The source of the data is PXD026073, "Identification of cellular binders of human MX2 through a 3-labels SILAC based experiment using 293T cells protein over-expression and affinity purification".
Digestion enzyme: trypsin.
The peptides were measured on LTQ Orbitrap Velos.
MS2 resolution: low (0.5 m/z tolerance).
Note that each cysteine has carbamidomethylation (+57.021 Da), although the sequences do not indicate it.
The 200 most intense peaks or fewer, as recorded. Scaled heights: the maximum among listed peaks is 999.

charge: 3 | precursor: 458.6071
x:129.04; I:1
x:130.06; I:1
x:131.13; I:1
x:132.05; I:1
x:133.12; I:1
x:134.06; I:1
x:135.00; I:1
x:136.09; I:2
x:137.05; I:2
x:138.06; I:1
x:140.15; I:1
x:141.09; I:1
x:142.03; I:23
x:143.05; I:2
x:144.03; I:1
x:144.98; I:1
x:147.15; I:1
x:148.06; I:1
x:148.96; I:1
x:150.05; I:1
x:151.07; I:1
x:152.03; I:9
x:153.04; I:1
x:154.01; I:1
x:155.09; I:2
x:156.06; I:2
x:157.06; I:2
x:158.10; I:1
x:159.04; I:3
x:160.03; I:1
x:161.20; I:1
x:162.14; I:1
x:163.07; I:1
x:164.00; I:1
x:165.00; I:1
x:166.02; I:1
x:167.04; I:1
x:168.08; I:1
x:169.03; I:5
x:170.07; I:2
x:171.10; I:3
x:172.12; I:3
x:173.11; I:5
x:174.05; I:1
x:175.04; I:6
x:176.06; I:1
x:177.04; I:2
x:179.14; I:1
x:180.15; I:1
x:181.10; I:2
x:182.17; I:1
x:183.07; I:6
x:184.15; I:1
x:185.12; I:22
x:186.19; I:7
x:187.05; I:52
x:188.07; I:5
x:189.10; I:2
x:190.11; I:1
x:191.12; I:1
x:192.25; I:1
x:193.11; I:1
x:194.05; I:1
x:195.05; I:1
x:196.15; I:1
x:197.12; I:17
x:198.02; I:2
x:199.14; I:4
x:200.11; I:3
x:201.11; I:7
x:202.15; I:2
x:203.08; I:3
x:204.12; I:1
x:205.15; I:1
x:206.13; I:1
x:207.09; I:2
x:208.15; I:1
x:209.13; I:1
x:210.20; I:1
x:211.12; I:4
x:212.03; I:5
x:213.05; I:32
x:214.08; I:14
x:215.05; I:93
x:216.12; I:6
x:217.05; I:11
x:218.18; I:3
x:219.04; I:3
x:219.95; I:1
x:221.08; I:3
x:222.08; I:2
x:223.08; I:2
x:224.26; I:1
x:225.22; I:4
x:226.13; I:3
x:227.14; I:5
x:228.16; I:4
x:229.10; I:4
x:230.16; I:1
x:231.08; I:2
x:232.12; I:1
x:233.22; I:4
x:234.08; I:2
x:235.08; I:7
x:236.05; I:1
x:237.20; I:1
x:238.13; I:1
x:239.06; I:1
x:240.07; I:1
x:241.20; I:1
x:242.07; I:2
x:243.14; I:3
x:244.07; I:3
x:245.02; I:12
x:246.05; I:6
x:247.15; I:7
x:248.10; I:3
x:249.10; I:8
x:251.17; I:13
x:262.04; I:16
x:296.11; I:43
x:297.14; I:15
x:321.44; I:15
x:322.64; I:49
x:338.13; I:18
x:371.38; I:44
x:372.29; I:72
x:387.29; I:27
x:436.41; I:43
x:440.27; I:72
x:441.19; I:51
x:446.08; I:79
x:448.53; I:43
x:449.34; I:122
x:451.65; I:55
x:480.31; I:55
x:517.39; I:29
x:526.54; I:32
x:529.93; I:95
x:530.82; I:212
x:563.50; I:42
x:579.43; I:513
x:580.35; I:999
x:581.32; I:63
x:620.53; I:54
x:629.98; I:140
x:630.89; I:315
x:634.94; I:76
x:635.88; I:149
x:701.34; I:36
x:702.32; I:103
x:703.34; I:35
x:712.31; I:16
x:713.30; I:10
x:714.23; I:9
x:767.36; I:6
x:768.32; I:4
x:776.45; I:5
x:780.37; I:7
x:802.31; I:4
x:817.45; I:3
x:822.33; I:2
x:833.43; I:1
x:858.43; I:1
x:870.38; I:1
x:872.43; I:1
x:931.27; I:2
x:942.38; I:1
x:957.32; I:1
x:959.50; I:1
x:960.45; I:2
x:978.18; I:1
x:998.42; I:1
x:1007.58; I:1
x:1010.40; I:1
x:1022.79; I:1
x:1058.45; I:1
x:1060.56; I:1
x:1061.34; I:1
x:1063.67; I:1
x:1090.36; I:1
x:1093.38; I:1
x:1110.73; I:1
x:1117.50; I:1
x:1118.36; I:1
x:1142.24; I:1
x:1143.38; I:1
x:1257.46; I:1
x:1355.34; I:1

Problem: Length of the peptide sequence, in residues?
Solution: It contains 12 residues.

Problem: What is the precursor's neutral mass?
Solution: (m/z − 1.00728) × 3 = 1372.799 Da.

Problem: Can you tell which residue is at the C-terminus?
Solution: Arginine (R).

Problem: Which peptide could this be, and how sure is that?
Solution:
  ITVTSEVPFSK[Label:2H(4)]R[Label:13C(6)], 0.99

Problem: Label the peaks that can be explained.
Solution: 580.35 -> y10++ | 630.89 -> y11++ | 530.82 -> y9++ | 702.32 -> a7 | 215.05 -> b2 | 372.29 -> y6++ | 480.31 -> y8++ | 187.05 -> a2 | 322.64 -> y5++

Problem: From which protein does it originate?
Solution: Large ribosomal subunit protein eL22 (RPL22, P35268), residues 70 to 81.

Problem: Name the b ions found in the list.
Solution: b2.